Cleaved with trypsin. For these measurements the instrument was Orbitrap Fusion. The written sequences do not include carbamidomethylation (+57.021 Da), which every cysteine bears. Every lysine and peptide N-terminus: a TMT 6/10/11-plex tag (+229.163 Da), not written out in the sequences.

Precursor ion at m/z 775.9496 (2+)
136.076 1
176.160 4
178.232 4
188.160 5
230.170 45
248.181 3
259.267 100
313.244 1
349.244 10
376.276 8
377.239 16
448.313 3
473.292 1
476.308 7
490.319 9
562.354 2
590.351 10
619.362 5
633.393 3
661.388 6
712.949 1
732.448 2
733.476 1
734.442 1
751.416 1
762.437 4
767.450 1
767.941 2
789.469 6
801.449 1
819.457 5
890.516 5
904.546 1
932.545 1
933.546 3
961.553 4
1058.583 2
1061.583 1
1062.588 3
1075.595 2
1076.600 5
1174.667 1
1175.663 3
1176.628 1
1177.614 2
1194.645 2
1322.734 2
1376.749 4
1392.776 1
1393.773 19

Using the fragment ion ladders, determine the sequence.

A neutral mass of 1549.885 Da follows from the precursor at m/z 775.9496 with charge 2+.

y series, C-terminal end first, starting from the mass of water plus a proton (19.018):
y1 376.276: +357.258 = K(+229.16)
y2 490.319: +114.043 = N
y3 619.362: +129.043 = E
y4 732.448: +113.086 = L/I
y5 789.469: +57.021 = G
y6 890.516: +101.047 = T
y7 961.553: +71.037 = A
y8 1075.595: +114.042 = N
y9 1174.667: +99.072 = V
From the final y ion to the full peptide (MH+): 376.22 = F with the terminal +229.16

b ladder from the N-terminus, baseline proton = 1.007:
b1 377.239: +376.232 = F with the terminal +229.16
b2 476.308: +99.069 = V
b3 590.351: +114.043 = N
b4 661.388: +71.037 = A
b5 762.437: +101.049 = T
b6 819.457: +57.020 = G
b7 932.545: +113.088 = L/I
b8 1061.583: +129.038 = E
From: last b ion; to: whole peptide (MH+ - H2O); difference: 471.30 = a gap that could be K(+229.16) + N

The peptide that matches is FVNATGLENK, with a calculated mass of 1549.887 Da. Caveat: nothing in these steps tells L from I.

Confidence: secure, 99%
Matched peaks:
376.276 y1+
490.319 y2+
619.362 y3+
732.448 y4+
789.469 y5+
890.516 y6+
961.553 y7+
1075.595 y8+
1174.667 y9+
377.239 b1+
476.308 b2+
590.351 b3+
661.388 b4+
762.437 b5+
819.457 b6+
932.545 b7+
1061.583 b8+
473.292 y2-NH3+
801.449 b6-H2O+
349.244 a1+
448.313 a2+
562.354 a3+
633.393 a4+
734.442 a5+
904.546 a7+
230.170 whole tag